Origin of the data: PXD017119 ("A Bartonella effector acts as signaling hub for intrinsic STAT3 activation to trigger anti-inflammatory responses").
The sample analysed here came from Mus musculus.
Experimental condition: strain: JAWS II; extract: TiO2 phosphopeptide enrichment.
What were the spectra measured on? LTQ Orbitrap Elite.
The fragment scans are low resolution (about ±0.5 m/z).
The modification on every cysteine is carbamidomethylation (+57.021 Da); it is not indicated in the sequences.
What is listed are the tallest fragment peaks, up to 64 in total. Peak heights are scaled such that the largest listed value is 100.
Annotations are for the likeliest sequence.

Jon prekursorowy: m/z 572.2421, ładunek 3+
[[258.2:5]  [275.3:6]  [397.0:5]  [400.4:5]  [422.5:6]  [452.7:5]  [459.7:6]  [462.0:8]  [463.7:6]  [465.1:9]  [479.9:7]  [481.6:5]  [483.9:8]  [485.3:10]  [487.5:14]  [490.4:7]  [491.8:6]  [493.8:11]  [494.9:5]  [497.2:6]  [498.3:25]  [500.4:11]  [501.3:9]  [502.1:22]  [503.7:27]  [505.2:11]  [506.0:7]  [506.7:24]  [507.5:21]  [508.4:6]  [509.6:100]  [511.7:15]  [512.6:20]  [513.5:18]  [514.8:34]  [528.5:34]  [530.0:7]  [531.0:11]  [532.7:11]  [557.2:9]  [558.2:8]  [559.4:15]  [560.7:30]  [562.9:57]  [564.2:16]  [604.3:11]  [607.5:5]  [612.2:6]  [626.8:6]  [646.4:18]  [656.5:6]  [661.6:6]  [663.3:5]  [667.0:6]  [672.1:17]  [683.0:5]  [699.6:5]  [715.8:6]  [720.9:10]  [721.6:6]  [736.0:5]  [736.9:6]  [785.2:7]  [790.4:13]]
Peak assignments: y2 +QK at 275.3; y5 +EAE at 604.3; y7 +GE at 790.4; y12++ at 715.8; b8++ at 491.8; b11++ +EEA at 656.5; b12++ +E at 720.9; b11-H3PO4++ at 607.5; b12-H3PO4++ at 672.1; b13-H3PO4++ at 736.0
Potential peptides:
1. RKPSCS[+79.9663]EGEEAEQK, 0.65
2. RKPS[+79.9663]CSEGEEAEQK, 0.25
Source protein: DNA repair protein complementing XP-C cells homolog (Xpc, P51612) | Protein positions: 392-405 | Precursor neutral mass: 1713.704 Da